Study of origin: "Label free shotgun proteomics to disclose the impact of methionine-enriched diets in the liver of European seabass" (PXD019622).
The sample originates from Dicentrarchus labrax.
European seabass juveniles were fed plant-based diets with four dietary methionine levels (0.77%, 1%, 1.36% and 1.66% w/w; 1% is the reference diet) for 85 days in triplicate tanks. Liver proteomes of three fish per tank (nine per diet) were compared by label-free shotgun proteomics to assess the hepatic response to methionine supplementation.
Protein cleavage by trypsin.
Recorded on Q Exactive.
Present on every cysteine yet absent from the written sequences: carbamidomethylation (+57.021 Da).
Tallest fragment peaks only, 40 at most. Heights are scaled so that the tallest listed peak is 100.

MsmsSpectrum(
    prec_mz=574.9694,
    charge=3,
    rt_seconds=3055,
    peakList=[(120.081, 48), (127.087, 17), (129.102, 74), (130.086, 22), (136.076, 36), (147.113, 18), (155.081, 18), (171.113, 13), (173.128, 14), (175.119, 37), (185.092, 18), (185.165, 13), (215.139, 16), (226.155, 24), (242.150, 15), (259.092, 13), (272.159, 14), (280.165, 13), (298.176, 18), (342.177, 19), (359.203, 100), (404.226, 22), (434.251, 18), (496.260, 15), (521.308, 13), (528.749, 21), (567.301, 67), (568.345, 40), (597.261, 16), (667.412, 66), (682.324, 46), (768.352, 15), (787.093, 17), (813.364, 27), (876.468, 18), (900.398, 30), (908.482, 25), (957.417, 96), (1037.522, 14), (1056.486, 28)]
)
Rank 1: KPSIAAVVGSMDAHPSR
Chance of being right: 99%
Chemical formula: C73H123N23O23S
Theoretical neutral mass: 1721.8883 Da
Explained intensity: 61%
Bonds covered: 11 of 16
Assigned peaks: 175.119 (y1 +R) | 359.203 (y3 +PS) | 496.260 (y4 +H) | 567.301 (y5 +A) | 682.324 (y6 +D) | 813.364 (y7 +M) | 900.398 (y8 +S) | 957.417 (y9 +G) | 1056.486 (y10 +V) | 528.749 (y10(2+)) | 226.155 (b2 +KP) | 568.345 (b6) | 667.412 (b7 +V) | 342.177 (y3-NH3) | 171.113 (AV internal) | 185.092 (PS internal) | 242.150 (AAV internal) | 272.159 (SIA internal) | 280.165 (PSI-H2O internal) | 298.176 (PSI internal)